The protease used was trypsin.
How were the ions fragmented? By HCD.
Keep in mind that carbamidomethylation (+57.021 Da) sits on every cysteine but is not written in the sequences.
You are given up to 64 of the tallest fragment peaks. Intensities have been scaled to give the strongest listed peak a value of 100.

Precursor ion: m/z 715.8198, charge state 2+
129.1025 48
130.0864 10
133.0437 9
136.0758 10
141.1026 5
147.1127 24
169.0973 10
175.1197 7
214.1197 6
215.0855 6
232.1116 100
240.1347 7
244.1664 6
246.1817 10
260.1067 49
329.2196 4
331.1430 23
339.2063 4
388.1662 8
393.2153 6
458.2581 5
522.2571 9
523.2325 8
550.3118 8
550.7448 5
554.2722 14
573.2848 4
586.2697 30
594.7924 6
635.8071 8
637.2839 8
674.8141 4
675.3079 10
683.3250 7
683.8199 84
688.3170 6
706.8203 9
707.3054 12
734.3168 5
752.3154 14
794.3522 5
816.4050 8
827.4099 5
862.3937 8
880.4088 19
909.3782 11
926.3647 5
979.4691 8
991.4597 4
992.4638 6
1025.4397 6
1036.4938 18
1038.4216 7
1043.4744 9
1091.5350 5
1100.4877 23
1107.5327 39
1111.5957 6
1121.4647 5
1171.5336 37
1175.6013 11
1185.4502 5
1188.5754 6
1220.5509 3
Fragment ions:
147.1127 y_1
246.1817 y_2
393.2153 y_3
522.2571 y_4
637.2839 y_5
752.3154 y_6
880.4088 y_7
1043.4744 y_8
1100.4877 y_9
550.7448 y_9 2+
1171.5336 y_10
586.2697 y_10 2+
635.8071 y_11 2+
260.1067 b_2
331.1430 b_3
388.1662 b_4
794.3522 b_7
909.3782 b_8
1038.4216 b_9
1185.4502 b_10
129.1025 y_1-H2O
130.0864 y_1-NH3
329.2196 y_3-CH4SO
458.2581 y_4-CH4SO
573.2848 y_5-CH4SO
688.3170 y_6-CH4SO
816.4050 y_7-CH4SO
862.3937 y_7-H2O
979.4691 y_8-CH4SO
1036.4938 y_9-CH4SO
1107.5327 y_10-CH4SO
554.2722 y_10-CH4SO 2+
1121.4647 b_10-CH4SO
133.0437 a_1
232.1116 a_2
683.8199 precursor-CH4SO 2+
706.8203 precursor-H2O 2+
707.3054 precursor-NH3 2+
136.0758 imm. Y
Plausible peptides:
1. CVAGYKDDEM[Oxidation]VK (prob. 0.99)
Molecular formula: C59H95N15O22S2 | Matched intensity: 82% | Bond coverage: 11 of 11 | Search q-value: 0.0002 | Source protein: CUB and zona pellucida-like domain-containing protein 1 (Cuzd1, A0A2B4SE83) | Residues: 189-200 | Organism: Stylophora pistillata | Order not shown by the fragments: none